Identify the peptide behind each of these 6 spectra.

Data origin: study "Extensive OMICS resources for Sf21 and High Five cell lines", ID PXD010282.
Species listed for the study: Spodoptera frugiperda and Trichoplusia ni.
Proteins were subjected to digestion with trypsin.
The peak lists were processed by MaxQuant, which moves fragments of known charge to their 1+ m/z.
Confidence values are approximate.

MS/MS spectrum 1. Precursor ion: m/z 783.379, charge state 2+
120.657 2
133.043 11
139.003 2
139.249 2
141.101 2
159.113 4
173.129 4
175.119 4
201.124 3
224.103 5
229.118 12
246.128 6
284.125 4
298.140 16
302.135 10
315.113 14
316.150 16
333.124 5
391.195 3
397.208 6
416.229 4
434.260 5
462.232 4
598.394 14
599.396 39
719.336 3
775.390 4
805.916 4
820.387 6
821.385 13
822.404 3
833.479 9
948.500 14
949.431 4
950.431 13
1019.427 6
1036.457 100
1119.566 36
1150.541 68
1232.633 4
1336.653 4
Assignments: 175.12 y1; 201.12 a2; 229.12 b2; 284.13 internal-DSV-H2O; 298.14 b3-H2O; 302.14 internal-DSV; 316.15 b3; 391.20 y3; 397.21 b4-H2O; 462.23 y4; 719.34 y6; 820.39 y7; 821.39 y7 isotope; 949.43 y8; 950.43 y8 isotope; 1019.43 y9-NH3; 1036.46 y9
Top candidate: IDSVLSETQEASER at M+2 - 99%
Cleavages seen: 9 of 13 | Species: Trichoplusia ni

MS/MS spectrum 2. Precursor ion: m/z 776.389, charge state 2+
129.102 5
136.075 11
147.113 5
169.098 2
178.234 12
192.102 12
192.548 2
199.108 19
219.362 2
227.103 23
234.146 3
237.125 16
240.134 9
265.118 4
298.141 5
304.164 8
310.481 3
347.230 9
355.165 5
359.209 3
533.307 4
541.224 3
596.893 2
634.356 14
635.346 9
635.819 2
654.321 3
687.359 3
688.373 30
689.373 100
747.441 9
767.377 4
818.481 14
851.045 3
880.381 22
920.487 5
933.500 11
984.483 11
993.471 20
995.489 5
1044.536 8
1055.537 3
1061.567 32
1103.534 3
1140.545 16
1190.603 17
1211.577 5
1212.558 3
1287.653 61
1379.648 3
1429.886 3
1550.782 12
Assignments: 129.10 y1-H2O; 136.08 immonium Y; 147.11 y1; 237.13 a2; 265.12 b2; 347.23 y3; 533.31 y4; 541.22 internal-PEQN(+0.98)A; 634.36 y5; 635.82 y11-NH3(2+); 747.44 y6; 767.38 precursor-H2O(2+); 818.48 y7; 933.50 y8; 1044.54 y9-NH3; 1061.57 y9; 1190.60 y10; 1287.65 y11
Top candidate: YTPEQN(+0.98)AITWSIK - 99%
Cleavages seen: 10 of 12

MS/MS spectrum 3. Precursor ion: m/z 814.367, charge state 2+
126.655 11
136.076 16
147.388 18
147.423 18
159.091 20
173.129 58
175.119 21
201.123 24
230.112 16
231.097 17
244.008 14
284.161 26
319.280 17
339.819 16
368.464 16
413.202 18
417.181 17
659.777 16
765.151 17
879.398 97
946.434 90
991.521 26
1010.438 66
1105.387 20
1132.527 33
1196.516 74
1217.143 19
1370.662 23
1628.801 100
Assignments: 159.09 immonium W; 173.13 a2; 175.12 y1; 201.12 b2; 231.10 internal-TE; 284.16 b3-H2O; 413.20 b4-H2O; 879.40 y7; 946.43 y8-CH4SO; 1010.44 y8; 1196.52 y9
Top candidate: SLTEWMSNIQM(+15.99)DR at M+1 - 90%
Cleavages seen: 5 of 12

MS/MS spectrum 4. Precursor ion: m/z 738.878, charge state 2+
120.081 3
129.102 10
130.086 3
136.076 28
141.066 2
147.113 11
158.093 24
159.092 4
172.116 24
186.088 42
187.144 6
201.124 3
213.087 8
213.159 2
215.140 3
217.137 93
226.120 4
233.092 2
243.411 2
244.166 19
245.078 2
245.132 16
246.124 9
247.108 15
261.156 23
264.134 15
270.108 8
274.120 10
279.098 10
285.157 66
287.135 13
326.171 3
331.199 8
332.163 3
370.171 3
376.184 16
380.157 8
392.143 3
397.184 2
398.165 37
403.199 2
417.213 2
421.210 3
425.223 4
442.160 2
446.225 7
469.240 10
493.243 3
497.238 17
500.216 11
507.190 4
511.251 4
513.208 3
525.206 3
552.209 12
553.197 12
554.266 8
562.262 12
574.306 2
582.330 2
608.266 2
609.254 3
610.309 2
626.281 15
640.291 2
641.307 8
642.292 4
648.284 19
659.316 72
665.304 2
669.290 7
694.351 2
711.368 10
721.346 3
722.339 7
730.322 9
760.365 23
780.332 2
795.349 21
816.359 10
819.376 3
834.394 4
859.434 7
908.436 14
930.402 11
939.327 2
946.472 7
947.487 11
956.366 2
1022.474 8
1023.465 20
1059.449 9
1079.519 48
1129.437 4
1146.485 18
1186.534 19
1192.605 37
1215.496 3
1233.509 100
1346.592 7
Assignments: 129.10 y1-H2O; 130.09 y1-NH3; 136.08 immonium Y; 147.11 y1; 158.09 a2; 159.09 immonium W; 186.09 b2; 261.16 y2; 285.16 b3; 376.18 y3; 421.21 internal-GYVT; 500.22 internal-TPWN(+0.98); 513.21 internal-PWN(+0.98)N; 562.26 y4; 642.29 y5-NH3; 659.32 y5; 760.37 y6; 859.43 y7; 1079.52 y9; 1192.61 y10
Top candidate: NAVLGYVTPWN(+0.98)NK - 95%
Cleavages seen: 10 of 12

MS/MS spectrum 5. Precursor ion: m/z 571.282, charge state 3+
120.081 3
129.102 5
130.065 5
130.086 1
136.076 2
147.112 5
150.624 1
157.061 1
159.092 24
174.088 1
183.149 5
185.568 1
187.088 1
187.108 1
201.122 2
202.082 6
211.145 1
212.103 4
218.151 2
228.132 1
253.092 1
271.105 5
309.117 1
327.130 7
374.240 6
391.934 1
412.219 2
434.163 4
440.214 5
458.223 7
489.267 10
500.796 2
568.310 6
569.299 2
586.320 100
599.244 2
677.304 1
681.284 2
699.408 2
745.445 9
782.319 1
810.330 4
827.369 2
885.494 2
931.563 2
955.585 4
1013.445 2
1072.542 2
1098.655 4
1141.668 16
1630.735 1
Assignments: 120.08 immonium F; 129.10 y1-H2O; 130.09 y1-NH3; 136.08 immonium Y; 147.11 y1; 159.09 immonium W; 174.09 a2; 183.15 internal-IP-CO; 202.08 b2; 211.15 internal-IP; 228.13 internal-NL; 271.11 b3-H2O; 327.13 internal-PN(+0.98)N; 374.24 y3; 434.16 b4-H2O; 440.21 internal-IPN(+0.98)N; 489.27 y4; 569.30 y5-NH3; 586.32 y5; 599.24 b5; 681.28 b6-NH3; 699.41 y6; 810.33 b7-NH3; 827.37 b7; 885.49 y7; 1013.45 b8
Top candidate: NSSYFVEWIPN(+0.98)NLK - 95%
Cleavages seen: 8 of 13

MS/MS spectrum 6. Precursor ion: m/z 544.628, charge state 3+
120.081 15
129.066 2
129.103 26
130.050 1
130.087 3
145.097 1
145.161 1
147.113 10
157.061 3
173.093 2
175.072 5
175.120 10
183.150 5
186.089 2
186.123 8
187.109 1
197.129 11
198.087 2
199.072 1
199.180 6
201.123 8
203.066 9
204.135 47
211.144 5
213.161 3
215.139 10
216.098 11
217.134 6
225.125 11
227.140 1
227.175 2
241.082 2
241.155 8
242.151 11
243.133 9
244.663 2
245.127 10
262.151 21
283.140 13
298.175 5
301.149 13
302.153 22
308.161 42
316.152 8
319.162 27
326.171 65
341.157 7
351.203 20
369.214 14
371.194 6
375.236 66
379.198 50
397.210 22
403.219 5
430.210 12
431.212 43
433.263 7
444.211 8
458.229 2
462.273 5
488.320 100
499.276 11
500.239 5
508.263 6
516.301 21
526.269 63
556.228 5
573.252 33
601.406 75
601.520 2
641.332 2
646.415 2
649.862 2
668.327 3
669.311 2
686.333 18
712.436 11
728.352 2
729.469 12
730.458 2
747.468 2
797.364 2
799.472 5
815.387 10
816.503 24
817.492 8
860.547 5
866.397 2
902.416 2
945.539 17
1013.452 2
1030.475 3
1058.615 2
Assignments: 175.07 a2; 175.12 y1; 203.07 b2; 244.66 y4(2+); 245.13 y2-NH3; 262.15 y2; 316.15 b3; 371.19 internal-LQE; 375.24 y3; 444.21 b4; 458.23 internal-LESQ; 488.32 y4; 500.24 internal-QELE; 556.23 b5-NH3; 573.25 b5; 601.41 y5; 649.86 y11-NH3(2+); 668.33 b6-H2O; 669.31 b6-NH3; 686.33 b6; 712.44 y6-NH3; 729.47 y6; 797.36 b7-H2O; 799.47 y7-NH3; 815.39 b7; 816.50 y7; 902.42 b8; 945.54 y8; 1013.45 b9-NH3; 1030.48 b9; 1058.62 y9
Top candidate: SDLQELESQLLLSR at M+1 - 99%
Cleavages seen: 12 of 13